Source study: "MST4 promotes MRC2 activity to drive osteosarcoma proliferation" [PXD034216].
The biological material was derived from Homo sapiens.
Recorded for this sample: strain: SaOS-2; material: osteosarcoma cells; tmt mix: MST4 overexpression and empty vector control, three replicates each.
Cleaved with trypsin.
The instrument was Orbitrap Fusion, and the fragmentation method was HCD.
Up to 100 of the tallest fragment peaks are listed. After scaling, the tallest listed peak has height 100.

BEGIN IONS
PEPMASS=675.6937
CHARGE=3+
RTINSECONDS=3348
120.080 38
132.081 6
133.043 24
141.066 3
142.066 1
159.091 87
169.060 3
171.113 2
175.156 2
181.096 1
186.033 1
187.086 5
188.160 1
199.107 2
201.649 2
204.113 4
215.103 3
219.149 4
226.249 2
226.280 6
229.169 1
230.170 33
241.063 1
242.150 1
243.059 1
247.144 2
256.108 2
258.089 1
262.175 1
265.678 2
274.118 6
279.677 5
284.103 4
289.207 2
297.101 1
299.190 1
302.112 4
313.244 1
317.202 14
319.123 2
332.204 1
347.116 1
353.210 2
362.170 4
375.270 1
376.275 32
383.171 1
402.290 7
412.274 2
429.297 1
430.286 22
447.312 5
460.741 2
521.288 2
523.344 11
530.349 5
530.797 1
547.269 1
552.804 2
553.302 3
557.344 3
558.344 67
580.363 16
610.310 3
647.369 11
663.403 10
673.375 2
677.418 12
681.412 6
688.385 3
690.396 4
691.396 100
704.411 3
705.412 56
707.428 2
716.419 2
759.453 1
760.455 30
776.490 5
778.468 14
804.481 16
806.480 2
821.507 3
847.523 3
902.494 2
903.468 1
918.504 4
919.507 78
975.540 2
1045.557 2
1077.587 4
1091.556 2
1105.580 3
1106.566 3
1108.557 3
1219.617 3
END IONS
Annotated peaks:
120.080	imm F
133.043	imm C(cam)
141.066	int. T(-h2o)G
159.091	imm W
181.096	int. PT(-h2o)
215.103	int. VD
219.149	int. FV-28
230.170	tag ion
242.150	int. IQ
247.144	int. FV
258.089	int. C(cam)P
262.175	y2(2+)
274.118	int. DW-28
289.207	a1
302.112	int. DW
317.202	b1
319.123	int. WC(cam)-28
332.204	y4(2+)
347.116	int. WC(cam)
362.170	int. FVD
376.275	y1
402.290	a2
412.274	b2-18
430.286	b2
523.344	y2
530.349	a3
558.344	b3
580.363	y3
663.403	y4
677.418	a4
688.385	b4-17
705.412	b4
760.455	y5
776.490	a5
804.481	b5
919.507	b6
1077.587	a7
1105.580	b7
1106.566	y7
Ranking:
1) (tmt)-SIQFVDWC(cam)PT(-h2o)GFK(tmt) - 0.80